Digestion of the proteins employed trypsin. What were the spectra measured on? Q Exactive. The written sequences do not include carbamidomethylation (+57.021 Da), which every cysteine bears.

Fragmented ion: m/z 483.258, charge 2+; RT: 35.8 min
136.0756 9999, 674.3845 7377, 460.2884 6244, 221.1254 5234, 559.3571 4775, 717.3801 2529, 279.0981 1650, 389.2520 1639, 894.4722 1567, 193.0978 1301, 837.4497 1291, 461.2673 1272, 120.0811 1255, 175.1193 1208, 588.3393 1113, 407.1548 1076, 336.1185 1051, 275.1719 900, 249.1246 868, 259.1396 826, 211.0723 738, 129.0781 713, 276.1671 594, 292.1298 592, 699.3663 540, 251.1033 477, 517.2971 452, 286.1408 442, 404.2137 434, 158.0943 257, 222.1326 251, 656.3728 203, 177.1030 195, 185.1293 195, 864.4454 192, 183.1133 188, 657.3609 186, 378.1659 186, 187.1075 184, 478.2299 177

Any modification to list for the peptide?
Modifications to report: none.

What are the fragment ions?
| m/z | ion |
|---|---|
| 175.1193 | y1+ |
| 276.1671 | y2+ |
| 389.2520 | y3+ |
| 460.2884 | y4+ |
| 559.3571 | y5+ |
| 674.3845 | y6+ |
| 837.4497 | y7+ |
| 894.4722 | y8+ |
| 292.1298 | b3+ |
| 407.1548 | b4+ |
| 158.0943 | y1-NH3+ |
| 259.1396 | y2-NH3+ |
| 222.1326 | y4-NH3++ |
| 656.3728 | y6-H2O+ |
| 657.3609 | y6-NH3+ |
| 185.1293 | internal AL |
| 251.1033 | internal YD-CO |
| 279.0981 | internal YD |
| 286.1408 | internal DVA |
| 336.1185 | internal GYD |
| 136.0756 | immonium Y |

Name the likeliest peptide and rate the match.
AGYDVALTR [near certain]
Another precursor seems to contribute: TFEALEGAK (2+, m/z 483.25): b2+ 249.1246, y3+ 275.1719, b3+ 378.1659, y4+ 404.2137, y5+ 517.2971, y6+ 588.3393, y7+ 717.3801, y8+ 864.4454